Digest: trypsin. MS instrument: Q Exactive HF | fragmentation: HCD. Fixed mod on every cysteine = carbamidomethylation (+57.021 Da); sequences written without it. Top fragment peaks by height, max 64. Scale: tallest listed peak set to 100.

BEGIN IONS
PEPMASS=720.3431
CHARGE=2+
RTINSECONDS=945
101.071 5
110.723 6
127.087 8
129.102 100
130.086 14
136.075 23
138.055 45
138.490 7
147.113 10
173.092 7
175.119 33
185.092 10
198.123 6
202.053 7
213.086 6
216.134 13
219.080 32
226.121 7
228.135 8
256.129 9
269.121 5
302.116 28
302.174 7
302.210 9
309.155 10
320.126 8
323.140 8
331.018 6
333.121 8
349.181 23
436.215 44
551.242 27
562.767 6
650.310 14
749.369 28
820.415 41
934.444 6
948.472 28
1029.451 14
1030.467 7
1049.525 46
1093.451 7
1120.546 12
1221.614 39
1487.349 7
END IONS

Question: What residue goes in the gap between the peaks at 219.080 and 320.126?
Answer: Between the peaks lies a gap of 101.046, matching threonine (T), for which the residue mass is 101.048.

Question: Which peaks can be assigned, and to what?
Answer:
immonium Q 101.071
int TA 173.092
y1+ 175.119
b2+ 219.080
b3-CH4SO+ 256.129
b3-H2O+ 302.116
b3+ 320.126
y3+ 349.181
y4+ 436.215
y5+ 551.242
y6+ 650.310
y7+ 749.369
y8+ 820.415
y9+ 948.472
y10+ 1049.525
y11+ 1120.546
y12+ 1221.614

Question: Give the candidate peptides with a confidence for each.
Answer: AM[+15.9949]TATQAVVDSSSR
Posterior probability: 0.99
Next best: none

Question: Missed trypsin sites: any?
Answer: None present.

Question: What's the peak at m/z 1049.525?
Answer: m/z 1049.525 is due to y10+, that is, the last 10 residues (TQAVVDSSSR), charge 1+.

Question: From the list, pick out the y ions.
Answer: y1, y3, y4, y5, y6, y7, y8, y9, y10, y11 and y12.

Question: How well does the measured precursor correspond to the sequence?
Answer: Calculation gives m/z 720.3434, hence an error of -0.4 ppm.